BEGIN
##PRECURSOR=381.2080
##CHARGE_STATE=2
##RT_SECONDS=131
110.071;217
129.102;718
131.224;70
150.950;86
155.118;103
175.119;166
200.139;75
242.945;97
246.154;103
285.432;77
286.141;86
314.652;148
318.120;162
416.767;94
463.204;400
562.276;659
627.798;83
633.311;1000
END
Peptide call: KAVGAC(cam)R, probability 95%
Modified residues: carbamidomethylation on C6
Molecular formula: C30H56N12O9S
Bond coverage: 4 of 6
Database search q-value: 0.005
Fragment ions:
mz,ion
175.119,y1
200.139,b2
318.120,y2-NH3
463.204,y4
562.276,y5
633.311,y6

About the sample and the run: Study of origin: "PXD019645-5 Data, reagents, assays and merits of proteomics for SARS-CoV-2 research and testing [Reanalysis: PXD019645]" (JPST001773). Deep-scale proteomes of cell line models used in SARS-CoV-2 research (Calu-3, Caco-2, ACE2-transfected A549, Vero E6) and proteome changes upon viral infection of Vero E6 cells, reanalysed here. The proteins underwent trypsin digestion. Data acquired on Orbitrap Fusion Lumos.